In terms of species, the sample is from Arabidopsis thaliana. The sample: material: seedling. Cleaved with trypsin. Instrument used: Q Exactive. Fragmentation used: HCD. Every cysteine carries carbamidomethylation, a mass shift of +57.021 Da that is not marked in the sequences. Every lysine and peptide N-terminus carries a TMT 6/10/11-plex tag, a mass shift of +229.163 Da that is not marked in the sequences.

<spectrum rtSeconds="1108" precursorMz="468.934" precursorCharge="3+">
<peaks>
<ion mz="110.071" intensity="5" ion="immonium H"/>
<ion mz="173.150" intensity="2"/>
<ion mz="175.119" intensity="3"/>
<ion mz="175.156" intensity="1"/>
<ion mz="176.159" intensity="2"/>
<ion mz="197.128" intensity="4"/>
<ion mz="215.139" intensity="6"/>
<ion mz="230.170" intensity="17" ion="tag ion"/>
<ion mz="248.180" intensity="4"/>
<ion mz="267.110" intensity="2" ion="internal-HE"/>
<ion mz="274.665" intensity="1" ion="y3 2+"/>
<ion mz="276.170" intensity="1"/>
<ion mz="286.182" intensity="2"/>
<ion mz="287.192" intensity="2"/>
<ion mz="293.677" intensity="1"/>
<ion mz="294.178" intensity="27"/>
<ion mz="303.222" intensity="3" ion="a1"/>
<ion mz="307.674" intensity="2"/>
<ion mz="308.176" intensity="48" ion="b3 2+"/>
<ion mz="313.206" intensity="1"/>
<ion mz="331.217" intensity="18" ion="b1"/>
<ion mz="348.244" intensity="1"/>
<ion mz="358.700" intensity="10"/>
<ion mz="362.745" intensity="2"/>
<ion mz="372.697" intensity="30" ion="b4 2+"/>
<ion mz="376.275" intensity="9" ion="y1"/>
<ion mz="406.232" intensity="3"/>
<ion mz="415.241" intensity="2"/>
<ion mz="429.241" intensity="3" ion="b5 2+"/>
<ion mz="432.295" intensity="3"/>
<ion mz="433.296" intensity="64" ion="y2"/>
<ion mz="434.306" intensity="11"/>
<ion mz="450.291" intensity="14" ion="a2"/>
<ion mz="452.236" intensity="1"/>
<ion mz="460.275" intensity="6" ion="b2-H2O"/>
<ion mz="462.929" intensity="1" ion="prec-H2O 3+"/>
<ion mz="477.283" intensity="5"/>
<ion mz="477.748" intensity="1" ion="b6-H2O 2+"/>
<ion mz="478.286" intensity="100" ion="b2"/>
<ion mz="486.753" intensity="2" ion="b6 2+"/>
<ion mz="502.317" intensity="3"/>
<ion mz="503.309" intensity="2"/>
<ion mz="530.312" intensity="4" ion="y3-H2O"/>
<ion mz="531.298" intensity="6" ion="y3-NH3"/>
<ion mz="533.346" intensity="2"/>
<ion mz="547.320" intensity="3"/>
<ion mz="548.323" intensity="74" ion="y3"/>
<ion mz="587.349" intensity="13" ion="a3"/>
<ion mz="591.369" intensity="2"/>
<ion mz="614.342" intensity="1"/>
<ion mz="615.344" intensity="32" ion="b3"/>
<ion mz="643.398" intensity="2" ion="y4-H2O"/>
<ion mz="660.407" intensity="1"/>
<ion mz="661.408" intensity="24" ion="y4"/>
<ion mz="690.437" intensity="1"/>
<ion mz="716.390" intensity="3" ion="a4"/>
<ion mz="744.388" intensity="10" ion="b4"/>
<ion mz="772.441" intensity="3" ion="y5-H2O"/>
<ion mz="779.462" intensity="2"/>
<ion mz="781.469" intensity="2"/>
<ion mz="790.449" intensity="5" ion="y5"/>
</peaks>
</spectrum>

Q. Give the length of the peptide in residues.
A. It contains 8 residues.

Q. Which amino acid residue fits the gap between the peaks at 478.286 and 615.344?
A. A difference of 137.058 is observed; it matches histidine (H), residue mass 137.059.

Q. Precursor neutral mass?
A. 1403.780 Da, i.e. (m/z − 1.00728) × 3.

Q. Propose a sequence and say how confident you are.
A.
1) TFHELN[+0.9840]GK: 99%